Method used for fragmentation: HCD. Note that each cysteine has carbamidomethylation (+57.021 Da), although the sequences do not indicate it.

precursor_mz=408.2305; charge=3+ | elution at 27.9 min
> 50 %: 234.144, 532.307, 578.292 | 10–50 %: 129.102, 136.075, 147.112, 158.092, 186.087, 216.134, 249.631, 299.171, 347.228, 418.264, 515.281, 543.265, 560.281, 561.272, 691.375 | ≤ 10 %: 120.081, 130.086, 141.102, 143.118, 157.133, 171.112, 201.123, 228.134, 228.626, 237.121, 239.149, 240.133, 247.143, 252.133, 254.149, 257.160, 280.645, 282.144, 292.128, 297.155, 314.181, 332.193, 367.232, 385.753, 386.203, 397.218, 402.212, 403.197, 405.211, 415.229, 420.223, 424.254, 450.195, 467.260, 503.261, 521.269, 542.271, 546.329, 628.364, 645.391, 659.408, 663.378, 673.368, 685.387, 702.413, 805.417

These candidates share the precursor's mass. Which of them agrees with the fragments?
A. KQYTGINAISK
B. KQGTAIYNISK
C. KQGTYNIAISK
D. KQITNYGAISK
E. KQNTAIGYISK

A; KQYTGINAISK.

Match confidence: 99%
Annotated peaks: b5 (578.292); y5 (532.307); y2 (234.144); y3 (347.228); y4 (418.264); y5-17 (515.281); y1-18 (129.102); b5-18 (560.281); b6 (691.375); INA internal (299.171); NA internal (186.087); y1 (147.112); y2-18 (216.134); immonium Y (136.075); NA-28 internal (158.092); b4-18^2 (252.133); b3 (420.223); y7 (702.413); b2-17 (240.133); y7-17 (685.387); y1-17 (130.086); GI-28 internal (143.118); b4-18 (503.261); b7 (805.417); y6 (645.391); TGIN internal (386.203); b2 (257.160); b6-18 (673.368); b4 (521.269); QYTG internal (450.195); b2-18 (239.149); b3-17 (403.197); a6 (663.378); y6-17 (628.364); b5-18^2 (280.645); y4-17^2 (201.123); GI internal (171.112); IN internal (228.134); b2-18^2 (120.081); b3-18 (402.212); QY internal (292.128)